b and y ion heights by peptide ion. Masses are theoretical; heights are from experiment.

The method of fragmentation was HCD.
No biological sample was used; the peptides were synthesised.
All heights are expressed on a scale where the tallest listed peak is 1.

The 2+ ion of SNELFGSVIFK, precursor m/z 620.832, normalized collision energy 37
147.11: 0.19 <y1>
202.08: 1.00 <b2>
294.18: 0.57 <y2>
331.12: 0.69 <b3>
407.27: 0.30 <y3>
444.21: 0.05 <b4>
506.33: 0.07 <y4>
593.37: 0.07 <y5>
650.39: 0.40 <y6>
797.46: 0.50 <y7>
910.54: 0.14 <y8>
1039.58: 0.06 <y9>

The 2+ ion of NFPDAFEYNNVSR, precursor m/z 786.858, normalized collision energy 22
262.12: 0.09 <b2>
262.15: 0.02 <y2>
359.17: 0.02 <b3>
545.24: 0.02 <b5>
589.31: 0.02 <y5>
656.30: 1.00 <y11++>
692.30: 0.01 <b6>
729.84: 0.06 <y12++>
752.37: 0.05 <y6>
881.41: 0.06 <y7>
1028.48: 0.07 <y8>
1099.52: 0.03 <y9>
1214.54: 0.03 <y10>
1311.60: 0.29 <y11>

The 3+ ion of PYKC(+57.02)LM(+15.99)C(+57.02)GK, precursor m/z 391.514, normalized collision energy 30
147.11: 0.47 <y1>
204.13: 0.31 <y2>
261.12: 0.27 <b2>
331.67: 0.04 <b5++>
364.16: 0.67 <y3>
392.66: 0.04 <y6++>
456.71: 0.53 <y7++>
511.20: 0.34 <y4>
538.24: 0.68 <y8++>
549.25: 0.05 <b4>
624.28: 0.31 <y5>
784.32: 1.00 <y6>
912.41: 0.06 <y7>